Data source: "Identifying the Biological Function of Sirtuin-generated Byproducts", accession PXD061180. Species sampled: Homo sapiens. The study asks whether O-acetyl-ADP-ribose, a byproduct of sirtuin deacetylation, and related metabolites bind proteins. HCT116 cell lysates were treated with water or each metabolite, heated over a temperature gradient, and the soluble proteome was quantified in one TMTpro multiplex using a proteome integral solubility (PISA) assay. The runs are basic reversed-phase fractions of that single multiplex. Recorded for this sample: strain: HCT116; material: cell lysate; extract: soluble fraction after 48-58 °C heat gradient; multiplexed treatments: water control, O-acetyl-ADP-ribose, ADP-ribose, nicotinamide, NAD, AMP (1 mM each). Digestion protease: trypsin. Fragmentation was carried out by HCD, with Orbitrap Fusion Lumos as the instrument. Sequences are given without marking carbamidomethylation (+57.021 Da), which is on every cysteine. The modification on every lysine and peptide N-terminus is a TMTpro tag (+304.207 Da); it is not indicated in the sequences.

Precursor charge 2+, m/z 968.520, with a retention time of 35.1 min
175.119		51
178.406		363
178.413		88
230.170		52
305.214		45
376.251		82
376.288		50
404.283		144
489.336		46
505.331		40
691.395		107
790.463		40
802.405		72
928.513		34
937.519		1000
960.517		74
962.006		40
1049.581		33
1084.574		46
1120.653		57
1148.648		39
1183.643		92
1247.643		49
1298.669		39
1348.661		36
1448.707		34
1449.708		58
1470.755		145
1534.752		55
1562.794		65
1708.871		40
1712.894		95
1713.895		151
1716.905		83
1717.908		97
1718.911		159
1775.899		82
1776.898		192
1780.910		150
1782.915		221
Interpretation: ALTSQLTDEELAQGR
Confidence: good
Modifications: only the fixed ones; Molecular formula: C75[13C]7H139N21[15N]2O30; Theoretical neutral mass: 1935.0234 Da; Matched intensity: 7%; Cleavages seen: 4 of 14; Residues whose order the peaks leave open: T3-D8, E9-G14
Peak labels: b(1) (376.251); y(7) (802.405); y(1) (175.119); b(2) (489.336); whole tag (305.214)